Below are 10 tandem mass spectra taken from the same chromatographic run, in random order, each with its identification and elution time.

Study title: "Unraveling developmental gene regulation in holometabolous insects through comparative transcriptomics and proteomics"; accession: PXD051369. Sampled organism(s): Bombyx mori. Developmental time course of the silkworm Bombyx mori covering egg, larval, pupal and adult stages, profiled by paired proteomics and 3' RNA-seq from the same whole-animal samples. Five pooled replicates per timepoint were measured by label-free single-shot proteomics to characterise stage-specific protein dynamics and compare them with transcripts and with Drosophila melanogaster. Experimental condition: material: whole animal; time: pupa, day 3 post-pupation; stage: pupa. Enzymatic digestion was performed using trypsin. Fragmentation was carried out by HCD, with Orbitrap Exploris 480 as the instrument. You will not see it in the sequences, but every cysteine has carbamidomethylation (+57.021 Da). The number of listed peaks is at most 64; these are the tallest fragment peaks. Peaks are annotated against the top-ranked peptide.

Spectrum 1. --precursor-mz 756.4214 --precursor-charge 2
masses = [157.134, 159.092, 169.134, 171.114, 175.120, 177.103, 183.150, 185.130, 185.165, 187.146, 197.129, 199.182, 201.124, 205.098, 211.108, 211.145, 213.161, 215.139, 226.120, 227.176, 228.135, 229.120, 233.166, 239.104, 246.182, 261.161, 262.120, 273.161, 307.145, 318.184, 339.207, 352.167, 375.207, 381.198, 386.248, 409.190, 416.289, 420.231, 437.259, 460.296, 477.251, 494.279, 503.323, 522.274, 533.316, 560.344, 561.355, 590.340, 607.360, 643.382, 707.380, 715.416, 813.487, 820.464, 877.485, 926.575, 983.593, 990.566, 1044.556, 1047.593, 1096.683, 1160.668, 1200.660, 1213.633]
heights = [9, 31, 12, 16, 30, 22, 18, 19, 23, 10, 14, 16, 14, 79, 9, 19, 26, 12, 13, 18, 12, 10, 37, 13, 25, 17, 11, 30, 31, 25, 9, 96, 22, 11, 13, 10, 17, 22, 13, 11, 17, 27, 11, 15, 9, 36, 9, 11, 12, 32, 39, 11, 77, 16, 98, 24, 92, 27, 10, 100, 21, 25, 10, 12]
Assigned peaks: 246.182 -> y2+; 416.289 -> y4+; 503.323 -> y5+; 560.344 -> y6+; 707.380 -> y7+; 820.464 -> y8+; 877.485 -> y9+; 990.566 -> y10+; 1047.593 -> y11+; 1160.668 -> y12+; 205.098 -> b2+; 352.167 -> b3+; 522.274 -> b5+; 643.382 -> y7-CH4SO+; 813.487 -> y9-CH4SO+; 926.575 -> y10-CH4SO+; 983.593 -> y11-CH4SO+; 1096.683 -> y12-CH4SO+; 177.103 -> a2+; 494.279 -> a5+; 228.135 -> int GLG; 318.184 -> int GFL; 375.207 -> int GFLG
Peptide call: FGFLGLGIM[+15.9949]GSGIVK (prob. 0.99)
RT (min): 111.3

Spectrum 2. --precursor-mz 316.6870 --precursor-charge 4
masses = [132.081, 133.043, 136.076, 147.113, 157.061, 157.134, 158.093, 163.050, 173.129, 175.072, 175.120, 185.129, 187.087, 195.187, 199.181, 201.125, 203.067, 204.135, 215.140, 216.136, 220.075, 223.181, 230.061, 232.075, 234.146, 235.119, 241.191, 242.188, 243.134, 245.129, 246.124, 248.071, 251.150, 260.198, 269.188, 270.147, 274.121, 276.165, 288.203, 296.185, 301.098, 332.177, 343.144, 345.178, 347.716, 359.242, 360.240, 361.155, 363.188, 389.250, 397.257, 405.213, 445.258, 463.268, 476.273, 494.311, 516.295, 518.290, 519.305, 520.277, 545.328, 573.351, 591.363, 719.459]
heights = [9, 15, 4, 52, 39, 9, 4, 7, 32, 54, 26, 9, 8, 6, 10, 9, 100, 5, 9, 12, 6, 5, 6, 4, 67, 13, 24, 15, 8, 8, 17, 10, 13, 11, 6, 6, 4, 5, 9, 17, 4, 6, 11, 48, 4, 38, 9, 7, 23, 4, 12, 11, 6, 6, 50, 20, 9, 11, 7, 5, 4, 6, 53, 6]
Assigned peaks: 147.113 -> y1+; 260.198 -> y2+; 397.257 -> y3+; 494.311 -> y4+; 591.363 -> y5+; 296.185 -> y5++; 719.459 -> y6+; 232.075 -> b2+; 242.188 -> y2-H2O+; 301.098 -> b3-H2O+; 133.043 -> imm C(cam)
Peptide call: ACSILKPPHLK (prob. 0.99)
RT (min): 49.5

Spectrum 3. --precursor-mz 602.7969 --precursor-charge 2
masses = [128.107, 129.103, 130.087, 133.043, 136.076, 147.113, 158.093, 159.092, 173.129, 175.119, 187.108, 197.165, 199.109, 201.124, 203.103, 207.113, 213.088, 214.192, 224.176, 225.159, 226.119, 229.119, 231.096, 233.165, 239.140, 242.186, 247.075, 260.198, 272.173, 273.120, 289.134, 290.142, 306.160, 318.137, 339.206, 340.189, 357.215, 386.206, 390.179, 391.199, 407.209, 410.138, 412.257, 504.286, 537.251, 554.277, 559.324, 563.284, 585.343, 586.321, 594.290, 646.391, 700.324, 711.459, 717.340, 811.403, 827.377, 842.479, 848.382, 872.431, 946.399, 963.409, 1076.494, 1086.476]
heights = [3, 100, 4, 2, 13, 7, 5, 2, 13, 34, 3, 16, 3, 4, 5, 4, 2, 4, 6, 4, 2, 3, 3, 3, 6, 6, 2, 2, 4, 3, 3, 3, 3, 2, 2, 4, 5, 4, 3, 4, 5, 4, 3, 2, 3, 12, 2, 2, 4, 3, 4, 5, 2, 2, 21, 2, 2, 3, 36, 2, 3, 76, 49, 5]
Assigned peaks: 175.119 -> y1+; 306.160 -> y2+; 407.209 -> y3+; 554.277 -> y4+; 717.340 -> y5+; 848.382 -> y6+; 963.409 -> y7+; 1076.494 -> y8+; 242.186 -> b2+; 357.215 -> b3+; 158.093 -> y1-NH3+; 289.134 -> y2-NH3+; 390.179 -> y3-NH3+; 537.251 -> y4-NH3+; 224.176 -> b2-H2O+; 225.159 -> b2-NH3+; 339.206 -> b3-H2O+; 340.189 -> b3-NH3+; 214.192 -> a2+; 594.290 -> precursor-NH3++; 201.124 -> int LD-CO; 229.119 -> int LD; 247.075 -> int DM; 410.138 -> int DMY; 136.076 -> imm Y
Peptide call: KLDMYFTMR (prob. 0.99)
RT (min): 74.3

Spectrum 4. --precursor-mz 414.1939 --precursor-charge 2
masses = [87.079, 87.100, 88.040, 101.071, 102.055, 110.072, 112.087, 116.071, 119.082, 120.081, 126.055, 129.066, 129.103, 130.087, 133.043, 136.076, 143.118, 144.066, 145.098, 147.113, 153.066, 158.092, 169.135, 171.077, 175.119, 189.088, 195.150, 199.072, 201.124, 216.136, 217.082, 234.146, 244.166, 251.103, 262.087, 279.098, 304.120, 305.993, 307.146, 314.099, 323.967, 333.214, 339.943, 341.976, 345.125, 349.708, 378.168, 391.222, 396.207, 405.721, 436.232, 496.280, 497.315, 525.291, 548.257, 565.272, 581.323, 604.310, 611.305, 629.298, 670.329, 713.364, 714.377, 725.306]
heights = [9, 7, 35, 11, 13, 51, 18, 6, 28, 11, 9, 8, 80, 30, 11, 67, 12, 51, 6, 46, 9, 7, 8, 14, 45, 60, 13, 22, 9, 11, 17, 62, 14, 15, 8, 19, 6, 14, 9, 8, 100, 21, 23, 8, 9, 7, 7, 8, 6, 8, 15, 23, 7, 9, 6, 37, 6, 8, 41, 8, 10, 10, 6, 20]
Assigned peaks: 147.113 -> y1+; 234.146 -> y2+; 333.214 -> y3+; 496.280 -> y4+; 611.305 -> y5+; 217.082 -> b2+; 129.103 -> y1-H2O+; 130.087 -> y1-NH3+; 216.136 -> y2-H2O+; 199.072 -> b2-H2O+; 314.099 -> b3-H2O+; 88.040 -> a1+; 189.088 -> a2+; 378.168 -> int DYV; 136.076 -> imm Y
Peptide call: DTDYVSK (prob. 0.99)
RT (min): 26.0

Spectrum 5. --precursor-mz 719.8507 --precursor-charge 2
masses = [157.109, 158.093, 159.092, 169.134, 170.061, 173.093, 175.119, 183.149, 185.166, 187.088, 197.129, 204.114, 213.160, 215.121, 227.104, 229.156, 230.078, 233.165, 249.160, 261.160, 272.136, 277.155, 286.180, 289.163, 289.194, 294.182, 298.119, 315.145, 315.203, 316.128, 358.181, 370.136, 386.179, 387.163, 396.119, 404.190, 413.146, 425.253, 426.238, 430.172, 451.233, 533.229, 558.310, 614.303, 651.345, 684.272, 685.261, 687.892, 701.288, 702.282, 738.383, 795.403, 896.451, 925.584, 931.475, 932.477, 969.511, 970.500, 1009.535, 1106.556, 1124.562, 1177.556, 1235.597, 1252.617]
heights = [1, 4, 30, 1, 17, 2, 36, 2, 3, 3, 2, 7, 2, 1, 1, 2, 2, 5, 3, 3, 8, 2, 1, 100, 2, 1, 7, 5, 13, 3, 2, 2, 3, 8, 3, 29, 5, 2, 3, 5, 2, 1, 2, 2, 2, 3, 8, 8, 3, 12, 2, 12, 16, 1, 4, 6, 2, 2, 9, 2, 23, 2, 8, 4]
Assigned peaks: 175.119 -> y1+; 451.233 -> y3+; 651.345 -> y5+; 738.383 -> y6+; 795.403 -> y7+; 896.451 -> y8+; 1009.535 -> y9+; 1124.562 -> y10+; 1252.617 -> y11+; 315.145 -> b2+; 430.172 -> b3+; 157.109 -> y1-H2O+; 158.093 -> y1-NH3+; 1106.556 -> y10-H2O+; 1235.597 -> y11-NH3+; 298.119 -> b2-NH3+; 413.146 -> b3-NH3+; 159.092 -> imm W
Peptide call: WQDLTGSSLFER (prob. 0.99)
RT (min): 89.7

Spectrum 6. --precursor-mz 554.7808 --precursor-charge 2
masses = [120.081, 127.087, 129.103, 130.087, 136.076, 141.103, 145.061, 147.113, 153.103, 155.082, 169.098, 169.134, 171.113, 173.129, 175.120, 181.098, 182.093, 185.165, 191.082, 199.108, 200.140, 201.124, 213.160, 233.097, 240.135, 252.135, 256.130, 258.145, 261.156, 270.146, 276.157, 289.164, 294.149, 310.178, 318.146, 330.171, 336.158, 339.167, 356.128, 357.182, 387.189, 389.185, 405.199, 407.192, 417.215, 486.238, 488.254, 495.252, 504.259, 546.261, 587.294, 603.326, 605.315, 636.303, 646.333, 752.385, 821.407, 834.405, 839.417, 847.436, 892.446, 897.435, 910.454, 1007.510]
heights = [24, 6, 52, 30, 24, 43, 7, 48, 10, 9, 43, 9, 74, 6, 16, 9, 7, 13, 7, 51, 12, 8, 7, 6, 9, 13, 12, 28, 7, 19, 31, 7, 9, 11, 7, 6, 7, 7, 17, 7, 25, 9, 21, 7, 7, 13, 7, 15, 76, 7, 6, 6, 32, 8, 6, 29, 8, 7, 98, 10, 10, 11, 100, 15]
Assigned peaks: 147.113 -> y1+; 276.157 -> y2+; 405.199 -> y3+; 605.315 -> y5+; 752.385 -> y6+; 839.417 -> y7+; 910.454 -> y8+; 1007.510 -> y9+; 199.108 -> b2+; 270.146 -> b3+; 129.103 -> y1-H2O+; 130.087 -> y1-NH3+; 258.145 -> y2-H2O+; 387.189 -> y3-H2O+; 821.407 -> y7-H2O+; 892.446 -> y8-H2O+; 495.252 -> y9-H2O++; 181.098 -> b2-H2O+; 252.135 -> b3-H2O+; 339.167 -> b4-H2O+; 486.238 -> b5-H2O+; 171.113 -> a2+; 141.103 -> int PA-CO; 169.098 -> int PA; 173.129 -> int TV-CO; 201.124 -> int TV; 256.130 -> int PAS; 318.146 -> int SFT-H2O; 336.158 -> int SFT; 407.192 -> int ASFT; 120.081 -> imm F
Peptide call: TPASFTVEEK (prob. 0.99)
RT (min): 47.9

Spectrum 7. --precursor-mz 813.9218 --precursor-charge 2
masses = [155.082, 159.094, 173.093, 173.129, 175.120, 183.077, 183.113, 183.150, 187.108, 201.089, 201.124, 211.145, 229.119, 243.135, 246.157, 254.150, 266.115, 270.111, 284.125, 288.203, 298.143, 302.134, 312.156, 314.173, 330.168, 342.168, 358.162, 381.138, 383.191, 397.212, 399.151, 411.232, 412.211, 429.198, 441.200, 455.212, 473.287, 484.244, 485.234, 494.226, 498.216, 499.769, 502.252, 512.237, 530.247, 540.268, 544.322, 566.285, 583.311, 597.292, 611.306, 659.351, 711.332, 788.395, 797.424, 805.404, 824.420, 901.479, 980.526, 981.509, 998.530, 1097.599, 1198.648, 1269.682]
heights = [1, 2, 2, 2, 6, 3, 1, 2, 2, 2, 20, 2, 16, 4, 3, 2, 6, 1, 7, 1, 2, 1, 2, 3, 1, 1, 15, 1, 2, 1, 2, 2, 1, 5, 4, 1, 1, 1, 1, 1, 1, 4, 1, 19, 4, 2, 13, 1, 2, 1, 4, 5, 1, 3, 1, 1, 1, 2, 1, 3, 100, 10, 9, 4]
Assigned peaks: 175.120 -> y1+; 288.203 -> y2+; 473.287 -> y4+; 544.322 -> y5+; 659.351 -> y6+; 788.395 -> y7+; 901.479 -> y8+; 998.530 -> y9+; 499.769 -> y9++; 1097.599 -> y10+; 1198.648 -> y11+; 1269.682 -> y12+; 229.119 -> b2+; 358.162 -> b3+; 429.198 -> b4+; 530.247 -> b5+; 980.526 -> y9-H2O+; 981.509 -> y9-NH3+; 512.237 -> b5-H2O+; 611.306 -> b6-H2O+; 201.124 -> a2+; 330.168 -> a3+; 502.252 -> a5+; 805.404 -> precursor-NH3++; 155.082 -> int AT-H2O; 173.093 -> int AT; 183.077 -> int EA-H2O; 183.150 -> int PL-CO; 201.089 -> int EA; 211.145 -> int PL; 243.135 -> int LE; 284.125 -> int EAT-H2O; 302.134 -> int EAT; 314.173 -> int LEA; 455.212 -> int PLED; 597.292 -> int PLEDAA
Peptide call: DLEATVPLEDAANIR (prob. 0.99)
RT (min): 93.9

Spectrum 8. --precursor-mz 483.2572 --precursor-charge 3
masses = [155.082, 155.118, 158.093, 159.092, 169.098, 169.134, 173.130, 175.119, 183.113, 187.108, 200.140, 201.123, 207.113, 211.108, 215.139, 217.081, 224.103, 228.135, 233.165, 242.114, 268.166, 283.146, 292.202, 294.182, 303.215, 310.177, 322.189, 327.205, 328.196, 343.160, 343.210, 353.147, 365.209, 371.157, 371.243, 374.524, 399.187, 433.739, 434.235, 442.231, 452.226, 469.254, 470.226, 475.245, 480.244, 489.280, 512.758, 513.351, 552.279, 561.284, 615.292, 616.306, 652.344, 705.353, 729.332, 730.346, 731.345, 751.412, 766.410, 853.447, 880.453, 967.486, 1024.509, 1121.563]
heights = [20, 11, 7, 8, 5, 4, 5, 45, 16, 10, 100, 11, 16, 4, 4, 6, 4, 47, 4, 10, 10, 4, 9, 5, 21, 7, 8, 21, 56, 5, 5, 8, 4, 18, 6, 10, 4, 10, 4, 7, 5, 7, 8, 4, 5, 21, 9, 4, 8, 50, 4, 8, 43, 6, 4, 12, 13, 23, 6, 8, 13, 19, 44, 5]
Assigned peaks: 175.119 -> y1+; 303.215 -> y2+; 489.280 -> y4+; 652.344 -> y5+; 751.412 -> y6+; 880.453 -> y7+; 967.486 -> y8+; 1024.509 -> y9+; 512.758 -> y9++; 1121.563 -> y10+; 561.284 -> y10++; 374.524 -> y10+++; 228.135 -> b2+; 327.205 -> b3+; 158.093 -> y1-NH3+; 475.245 -> y8-H2O++; 552.279 -> y10-H2O++; 211.108 -> b2-NH3+; 310.177 -> b3-NH3+; 200.140 -> a2+; 155.082 -> int PG; 217.081 -> int SE; 224.103 -> int PGS-H2O; 242.114 -> int PGS; 371.157 -> int PGSE; 470.226 -> int PGSEV
Peptide call: NLVPGSEVYGEKR (prob. 0.99)
RT (min): 50.2

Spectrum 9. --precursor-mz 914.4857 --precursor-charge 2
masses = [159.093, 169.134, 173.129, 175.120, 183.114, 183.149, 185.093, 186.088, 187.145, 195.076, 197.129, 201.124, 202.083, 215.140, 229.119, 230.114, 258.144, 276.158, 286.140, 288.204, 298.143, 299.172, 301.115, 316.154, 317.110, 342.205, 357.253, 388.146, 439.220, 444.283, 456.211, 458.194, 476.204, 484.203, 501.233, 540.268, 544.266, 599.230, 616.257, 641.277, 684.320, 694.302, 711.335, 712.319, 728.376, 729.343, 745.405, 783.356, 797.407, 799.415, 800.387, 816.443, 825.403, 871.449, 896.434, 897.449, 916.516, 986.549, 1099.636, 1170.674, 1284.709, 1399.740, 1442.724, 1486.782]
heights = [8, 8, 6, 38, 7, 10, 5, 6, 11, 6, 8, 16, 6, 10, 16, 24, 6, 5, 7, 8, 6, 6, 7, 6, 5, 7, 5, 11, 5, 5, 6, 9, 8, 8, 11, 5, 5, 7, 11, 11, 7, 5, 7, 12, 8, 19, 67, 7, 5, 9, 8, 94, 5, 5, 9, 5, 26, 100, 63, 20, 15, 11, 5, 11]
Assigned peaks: 175.120 -> y1+; 288.204 -> y2+; 745.405 -> y6+; 816.443 -> y7+; 986.549 -> y9+; 1099.636 -> y10+; 1170.674 -> y11+; 1284.709 -> y12+; 1399.740 -> y13+; 1486.782 -> y14+; 229.119 -> b2+; 342.205 -> b3+; 544.266 -> b5+; 729.343 -> b7+; 728.376 -> y6-NH3+; 799.415 -> y7-NH3+; 641.277 -> b6-NH3+; 711.335 -> b7-H2O+; 712.319 -> b7-NH3+; 825.403 -> b8-NH3+; 896.434 -> b9-NH3+; 201.124 -> a2+; 185.093 -> int PS; 186.088 -> int NA; 298.143 -> int DLS-H2O; 299.172 -> int NAL; 301.115 -> int DNA; 316.154 -> int DLS; 317.110 -> int SDN; 388.146 -> int SDNA
Peptide call: LDLSDNALAVAPSCLLR (prob. 0.99)
RT (min): 108.5

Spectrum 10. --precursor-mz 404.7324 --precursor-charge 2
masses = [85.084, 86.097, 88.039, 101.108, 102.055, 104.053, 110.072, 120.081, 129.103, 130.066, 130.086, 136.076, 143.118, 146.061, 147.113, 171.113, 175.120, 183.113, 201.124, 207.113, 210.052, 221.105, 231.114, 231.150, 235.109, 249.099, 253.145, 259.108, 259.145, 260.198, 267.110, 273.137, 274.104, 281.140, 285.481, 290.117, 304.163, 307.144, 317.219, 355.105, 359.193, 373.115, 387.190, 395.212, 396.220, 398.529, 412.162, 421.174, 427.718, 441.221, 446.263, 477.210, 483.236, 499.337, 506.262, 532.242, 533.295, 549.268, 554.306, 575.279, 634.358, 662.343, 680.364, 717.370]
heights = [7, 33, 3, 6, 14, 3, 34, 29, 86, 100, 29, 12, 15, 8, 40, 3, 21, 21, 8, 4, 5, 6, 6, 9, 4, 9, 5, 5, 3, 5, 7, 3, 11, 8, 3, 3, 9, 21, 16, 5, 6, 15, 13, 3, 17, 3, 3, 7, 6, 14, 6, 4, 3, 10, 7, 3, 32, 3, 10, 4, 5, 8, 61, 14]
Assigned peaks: 147.113 -> y1+; 260.198 -> y2+; 317.219 -> y3+; 446.263 -> y4+; 533.295 -> y5+; 680.364 -> y6+; 549.268 -> b5+; 129.103 -> y1-H2O+; 130.086 -> y1-NH3+; 259.145 -> b2-NH3+; 532.242 -> b5-NH3+; 101.108 -> a1+; 396.220 -> precursor-NH3++; 274.104 -> int SEG; 387.190 -> int SEGL; 421.174 -> int FSEG; 86.097 -> imm L/I; 102.055 -> imm E; 120.081 -> imm F
Peptide call: KFSEGLK (prob. 0.99)
RT (min): 29.0